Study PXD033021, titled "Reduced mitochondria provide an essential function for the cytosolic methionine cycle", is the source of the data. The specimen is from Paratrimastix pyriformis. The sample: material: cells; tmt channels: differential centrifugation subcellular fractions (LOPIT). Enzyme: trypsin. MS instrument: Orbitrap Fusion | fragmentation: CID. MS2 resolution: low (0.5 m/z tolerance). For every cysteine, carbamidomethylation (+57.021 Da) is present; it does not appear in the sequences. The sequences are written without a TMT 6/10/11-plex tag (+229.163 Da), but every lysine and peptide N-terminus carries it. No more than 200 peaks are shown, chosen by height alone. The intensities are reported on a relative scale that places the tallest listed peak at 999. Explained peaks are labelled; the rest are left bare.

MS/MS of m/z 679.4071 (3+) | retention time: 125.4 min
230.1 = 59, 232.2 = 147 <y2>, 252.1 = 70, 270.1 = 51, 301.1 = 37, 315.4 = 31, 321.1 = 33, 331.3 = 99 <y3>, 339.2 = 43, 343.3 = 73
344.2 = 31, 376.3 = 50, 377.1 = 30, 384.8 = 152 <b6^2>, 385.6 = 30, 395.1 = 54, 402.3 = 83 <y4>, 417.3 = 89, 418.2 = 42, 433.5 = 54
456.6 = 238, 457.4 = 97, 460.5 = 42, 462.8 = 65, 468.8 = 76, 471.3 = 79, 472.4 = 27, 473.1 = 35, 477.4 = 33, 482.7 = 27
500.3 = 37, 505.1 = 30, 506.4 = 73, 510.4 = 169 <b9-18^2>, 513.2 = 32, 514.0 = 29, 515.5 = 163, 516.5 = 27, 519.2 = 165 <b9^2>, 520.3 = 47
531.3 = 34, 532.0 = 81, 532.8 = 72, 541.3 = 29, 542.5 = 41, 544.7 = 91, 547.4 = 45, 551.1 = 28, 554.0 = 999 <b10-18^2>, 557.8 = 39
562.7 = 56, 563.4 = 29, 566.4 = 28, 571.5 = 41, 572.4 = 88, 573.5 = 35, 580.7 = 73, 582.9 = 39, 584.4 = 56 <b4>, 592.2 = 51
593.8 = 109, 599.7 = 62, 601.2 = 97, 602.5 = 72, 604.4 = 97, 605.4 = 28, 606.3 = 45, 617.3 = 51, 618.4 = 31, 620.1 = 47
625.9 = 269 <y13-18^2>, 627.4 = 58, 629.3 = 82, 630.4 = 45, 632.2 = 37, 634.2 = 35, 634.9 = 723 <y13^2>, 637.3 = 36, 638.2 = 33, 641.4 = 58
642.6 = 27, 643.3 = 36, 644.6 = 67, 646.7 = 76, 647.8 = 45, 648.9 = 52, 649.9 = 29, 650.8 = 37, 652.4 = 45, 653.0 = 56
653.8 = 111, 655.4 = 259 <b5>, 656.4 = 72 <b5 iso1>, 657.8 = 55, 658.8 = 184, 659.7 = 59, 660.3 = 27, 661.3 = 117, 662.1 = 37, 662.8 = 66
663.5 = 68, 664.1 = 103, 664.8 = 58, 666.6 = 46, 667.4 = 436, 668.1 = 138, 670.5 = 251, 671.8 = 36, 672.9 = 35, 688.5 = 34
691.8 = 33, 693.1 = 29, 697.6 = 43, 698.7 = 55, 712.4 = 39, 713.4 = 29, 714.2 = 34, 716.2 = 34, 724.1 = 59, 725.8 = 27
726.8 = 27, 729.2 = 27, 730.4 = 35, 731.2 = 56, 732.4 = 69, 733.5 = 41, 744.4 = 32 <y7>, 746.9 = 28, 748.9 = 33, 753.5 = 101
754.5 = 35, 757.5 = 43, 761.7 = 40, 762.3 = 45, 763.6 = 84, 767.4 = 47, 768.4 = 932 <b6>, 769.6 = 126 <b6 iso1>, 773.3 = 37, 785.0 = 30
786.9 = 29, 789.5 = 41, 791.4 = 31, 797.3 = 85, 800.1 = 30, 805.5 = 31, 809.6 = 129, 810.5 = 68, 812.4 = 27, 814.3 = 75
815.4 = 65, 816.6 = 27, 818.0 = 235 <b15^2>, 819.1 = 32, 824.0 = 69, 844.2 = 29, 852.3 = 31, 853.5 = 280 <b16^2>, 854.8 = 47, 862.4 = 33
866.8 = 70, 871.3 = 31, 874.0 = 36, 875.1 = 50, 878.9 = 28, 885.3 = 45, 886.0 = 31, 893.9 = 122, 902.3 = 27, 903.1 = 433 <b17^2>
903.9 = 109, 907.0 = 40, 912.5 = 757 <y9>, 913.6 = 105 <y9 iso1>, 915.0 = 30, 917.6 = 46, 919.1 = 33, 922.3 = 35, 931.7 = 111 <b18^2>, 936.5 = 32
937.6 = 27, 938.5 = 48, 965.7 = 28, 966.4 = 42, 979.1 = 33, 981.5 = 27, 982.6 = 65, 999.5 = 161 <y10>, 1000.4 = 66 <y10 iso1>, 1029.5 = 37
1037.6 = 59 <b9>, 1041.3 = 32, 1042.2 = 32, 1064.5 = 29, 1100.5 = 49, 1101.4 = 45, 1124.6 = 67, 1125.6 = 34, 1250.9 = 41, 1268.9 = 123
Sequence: AVLAALPATSPATQLAVGR [secure]
Elemental formula: C88[13C]4H159N24[15N]O26; Calculated monoisotopic mass: 2035.1993 Da; Precursor mass error: +0.1 ppm; Share of listed intensity explained: 40%; Source protein: SYO1-like TPR repeats domain-containing protein (PAPYR_6812, A0ABQ8UGY9); Protein positions: 51-69